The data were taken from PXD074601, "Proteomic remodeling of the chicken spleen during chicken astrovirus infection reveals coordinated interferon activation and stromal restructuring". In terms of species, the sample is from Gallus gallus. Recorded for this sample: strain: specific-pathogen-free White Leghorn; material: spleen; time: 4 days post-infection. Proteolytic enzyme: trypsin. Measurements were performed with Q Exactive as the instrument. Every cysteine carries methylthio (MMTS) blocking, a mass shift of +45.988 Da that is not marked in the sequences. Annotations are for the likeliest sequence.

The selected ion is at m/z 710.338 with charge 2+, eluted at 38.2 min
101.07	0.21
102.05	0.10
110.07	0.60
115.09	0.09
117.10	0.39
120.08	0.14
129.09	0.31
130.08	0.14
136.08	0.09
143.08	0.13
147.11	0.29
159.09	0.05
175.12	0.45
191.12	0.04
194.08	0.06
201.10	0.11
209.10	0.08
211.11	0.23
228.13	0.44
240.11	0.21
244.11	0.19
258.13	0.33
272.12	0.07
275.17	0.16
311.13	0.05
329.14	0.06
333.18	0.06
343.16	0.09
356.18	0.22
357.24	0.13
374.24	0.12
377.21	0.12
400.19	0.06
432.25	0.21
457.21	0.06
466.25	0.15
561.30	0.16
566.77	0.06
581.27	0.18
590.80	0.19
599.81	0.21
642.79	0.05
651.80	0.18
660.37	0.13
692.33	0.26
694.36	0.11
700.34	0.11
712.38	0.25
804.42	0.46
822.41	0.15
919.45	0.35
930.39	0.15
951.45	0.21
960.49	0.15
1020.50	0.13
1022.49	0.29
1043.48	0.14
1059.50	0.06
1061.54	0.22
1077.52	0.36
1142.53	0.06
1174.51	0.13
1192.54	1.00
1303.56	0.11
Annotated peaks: 175.12 is y1 | 211.11 is b2-NH3 | 228.13 is b2 | 343.16 is b3 | 432.25 is y4 | 561.30 is y5 | 651.80 is y13-H2O(2+) | 660.37 is y6 | 804.42 is y8 | 919.45 is y9 | 1020.50 is y10 | 1059.50 is y11-H2O | 1077.52 is y11 | 1192.54 is y12
Match: VQDGTDGSVESAVR
Certainty: high, 99%
Close rivals: -
Chemical formula: C56H94N18O25; Calculated mass: 1418.6638 Da; Bonds covered: 9 of 13; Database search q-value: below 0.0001; From protein: Tyrosine-protein phosphatase non-receptor type (PTPN2, A0A8V0X4H3); Residues: 384-397; Taxon: Gallus gallus
Another precursor seems to contribute: AAEQAEQIDYQR/2 at m/z 711.34, with 143.08 is b2 | 272.12 is b3 | 581.27 is y4 | 694.36 is y5 | 822.41 is y6 | 951.45 is y7 | 1022.49 is y8